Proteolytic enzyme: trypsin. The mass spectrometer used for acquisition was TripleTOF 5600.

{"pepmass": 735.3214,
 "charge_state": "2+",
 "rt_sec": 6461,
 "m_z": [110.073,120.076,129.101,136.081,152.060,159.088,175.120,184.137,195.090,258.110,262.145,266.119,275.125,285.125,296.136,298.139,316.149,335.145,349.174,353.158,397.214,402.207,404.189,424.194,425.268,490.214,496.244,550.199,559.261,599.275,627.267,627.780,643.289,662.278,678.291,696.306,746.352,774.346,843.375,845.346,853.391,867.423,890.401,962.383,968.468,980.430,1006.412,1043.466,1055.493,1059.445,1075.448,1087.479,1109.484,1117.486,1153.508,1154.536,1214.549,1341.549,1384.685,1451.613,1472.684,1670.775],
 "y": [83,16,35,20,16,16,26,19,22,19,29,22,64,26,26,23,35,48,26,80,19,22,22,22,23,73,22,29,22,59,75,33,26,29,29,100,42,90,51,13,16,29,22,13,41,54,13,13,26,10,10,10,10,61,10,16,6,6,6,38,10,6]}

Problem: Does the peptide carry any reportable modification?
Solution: No modifications to list.

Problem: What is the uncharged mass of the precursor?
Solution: The value is 1468.628 Da, the product of (m/z − 1.00728) and 2.

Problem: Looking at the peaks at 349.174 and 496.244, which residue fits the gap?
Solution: Gap of 147.070 observed, consistent with residue mass 147.068 for phenylalanine (F).

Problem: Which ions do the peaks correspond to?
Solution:
Imm-H	110.073
y1-H2O	129.101
internal HH	275.125
b3-H2O	335.145
y3	349.174
b3	353.158
b4	490.214
y4	496.244
internal PCFSD	550.199
y10²⁺	627.780
b11²⁺	662.278
y6-H2O	678.291
y6	696.306
a6	746.352
b6	774.346
y7	843.375
b7-H2O	853.391
y8	980.430
y9	1117.486

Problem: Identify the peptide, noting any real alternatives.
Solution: SQHHHFPCFSDK (almost certain, 99%)

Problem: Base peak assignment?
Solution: The peak at m/z 696.306 belongs to y6, i.e. the last 6 residues (PCFSDK), charge 1+.